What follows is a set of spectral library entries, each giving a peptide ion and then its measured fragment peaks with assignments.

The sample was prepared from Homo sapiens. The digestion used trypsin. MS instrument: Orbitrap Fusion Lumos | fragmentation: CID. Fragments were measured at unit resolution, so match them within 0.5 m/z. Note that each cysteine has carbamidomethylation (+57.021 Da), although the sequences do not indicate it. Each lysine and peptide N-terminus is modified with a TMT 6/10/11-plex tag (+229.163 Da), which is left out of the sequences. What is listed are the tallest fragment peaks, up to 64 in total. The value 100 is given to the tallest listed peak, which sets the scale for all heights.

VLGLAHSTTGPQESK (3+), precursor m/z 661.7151
376.3: 19 [y1]
389.2: 8
396.9: 8
409.4: 17
411.0: 15 [b6²⁺]
445.6: 7
454.5: 21 [b7²⁺]
463.4: 22 [y2]
474.2: 9
486.8: 8
488.9: 6
490.4: 9
496.1: 19
505.0: 18 [b8²⁺]
524.5: 9
533.1: 8
537.6: 16
546.8: 22
555.6: 16 [b9²⁺]
566.2: 13
568.9: 8
575.2: 46 [b10-H2O²⁺]
582.6: 8 [y9²⁺]
584.1: 21 [b10²⁺]
585.5: 7
592.4: 15 [y3]
593.4: 8
602.5: 6
612.6: 8 [b4]
613.5: 9
615.9: 7
617.0: 15
618.0: 11
619.3: 11
620.3: 9
626.4: 9
629.7: 16
635.5: 12
637.0: 8
637.9: 9
640.7: 25
641.6: 19
644.1: 23
644.9: 8
647.6: 9
650.1: 100
651.1: 29
653.0: 18
656.0: 16 [prec-H2O³⁺]
682.6: 7
683.6: 18 [b5]
684.5: 10 [b5 13C]
697.0: 9
761.5: 24
805.0: 12
817.6: 29 [y5]
818.6: 21
820.5: 9 [b6]
821.6: 8
874.6: 23 [y6]
875.6: 19
913.8: 9
975.6: 10 [y7]
976.5: 9
P(correct): 0.99

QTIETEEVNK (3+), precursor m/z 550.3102
230.2: 3
259.1: 3
295.2: 6 [y3²⁺]
313.3: 3
342.2: 2
351.0: 3
360.0: 10 [y4²⁺]
376.3: 24 [y1]
390.2: 2
392.8: 4
401.9: 3 [b5²⁺]
433.4: 4
457.3: 26 [b6-H2O²⁺]
459.3: 2 [b2]
464.3: 2
466.3: 18
472.4: 2 [y2-H2O]
473.4: 11 [y2-NH3]
474.8: 4 [y6²⁺]
488.7: 4
489.4: 6
490.4: 100 [y2]
491.4: 7 [y2 13C]
505.3: 4
507.7: 2
514.5: 2
516.9: 4
518.2: 2
520.6: 8
521.9: 16 [b7-H2O²⁺]
526.5: 56
527.2: 3
529.3: 4
530.1: 2
530.9: 69 [b7²⁺]
532.5: 3
533.7: 2
538.6: 17
541.4: 3
544.4: 7
566.5: 5
571.4: 6
572.4: 15 [b3]
573.3: 7 [b3 13C]
579.6: 2
580.4: 89 [b8²⁺]
589.4: 20 [y3]
608.7: 2
615.0: 3
628.7: 3
634.4: 2
637.4: 4
638.0: 3
664.0: 7
668.5: 2
683.1: 3
701.5: 21 [b4]
702.5: 2 [b4 13C]
718.5: 7 [y4]
732.6: 5
802.5: 9 [b5]
931.5: 9 [b6]
1060.6: 27 [b7]
1061.6: 3 [b7 13C]
P(correct): 0.99

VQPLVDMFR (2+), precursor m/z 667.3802
230.2: 12
301.3: 9 [a1]
305.2: 4 [y2-NH3]
322.2: 2 [y2]
328.2: 2
329.3: 22 [b1]
334.2: 2
346.3: 2
376.2: 2
383.8: 2
418.2: 2
425.3: 2
429.2: 6
436.2: 4 [y3-NH3]
453.3: 86 [y3]
454.3: 2 [y3 13C]
455.3: 3
457.3: 39 [b2]
494.4: 3 [y8-H2O²⁺]
504.8: 5
511.3: 2
551.2: 3 [y4-NH3]
554.4: 2 [b3]
562.4: 15
568.3: 5 [y4]
613.4: 6
618.9: 22
639.5: 5 [a4]
642.8: 2
645.1: 2
646.4: 3
649.5: 3 [b4-H2O]
650.4: 3
655.4: 2
656.4: 37
658.6: 10 [prec-H2O²⁺]
698.7: 2
721.5: 2
723.0: 2
727.8: 3
738.6: 2 [a5]
766.6: 12 [b5]
813.0: 3
838.5: 2
877.5: 44 [y7]
878.5: 4 [y7 13C]
880.9: 2
881.6: 100 [b6]
882.5: 4 [b6 13C]
909.6: 2
987.6: 5 [y8-H2O]
988.6: 12 [y8-NH3]
1005.6: 28 [y8]
1012.7: 14 [b7]
1104.7: 8
1123.7: 4
1158.7: 2
1159.7: 11 [b8]
1175.7: 11
1176.7: 11
1177.6: 7
1178.6: 6
1179.7: 8
1236.7: 2
P(correct): 0.99

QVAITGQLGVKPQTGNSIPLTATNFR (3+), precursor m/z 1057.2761
358.3: 14 [b1]
429.3: 6 [a2]
457.4: 15 [b2]
528.4: 22 [b3]
529.4: 7 [b3 13C]
641.5: 25 [b4]
709.5: 6 [y6]
742.6: 13 [b5]
763.8: 15
777.8: 100 [b11²⁺]
809.3: 7 [y15²⁺]
890.4: 18 [b13²⁺]
902.5: 8 [y8-NH3]
907.5: 49
919.6: 66 [y8]
920.5: 30 [y8 13C]
927.6: 13 [b7]
928.5: 6 [b7 13C]
940.8: 7 [b14²⁺]
987.9: 34 [y16²⁺]
993.8: 6
1025.8: 22
1026.7: 11
1037.0: 9
1040.7: 12 [b8]
1043.2: 11
1065.9: 8 [y18²⁺]
1069.9: 19 [b17²⁺]
1097.7: 16 [b9]
1098.8: 7 [b9 13C]
1112.7: 7
1117.2: 6 [b18-H2O²⁺]
1117.8: 19
1119.7: 6 [y10]
1121.9: 9
1122.8: 13
1126.5: 46 [b18²⁺]
1187.0: 7
1196.8: 22 [b10]
1197.8: 15 [b10 13C]
1215.1: 33 [y21²⁺]
1231.5: 8 [b20²⁺]
1256.8: 7
1265.7: 47 [y22²⁺]
1290.8: 10 [y12]
1291.8: 8 [y12 13C]
1322.2: 28 [y23²⁺]
1357.7: 45 [y24²⁺]
1391.8: 11 [y13]
1392.8: 8 [y13 13C]
1398.2: 8
1407.3: 35 [y25²⁺]
1425.1: 6 [b24²⁺]
1471.3: 17
1498.4: 14 [b25²⁺]
1499.2: 8
1507.2: 59
1508.2: 27
1508.9: 11
1554.1: 15 [b11]
1555.1: 9 [b11 13C]
1617.0: 54 [y15]
1617.9: 73
1618.9: 7
P(correct): 0.99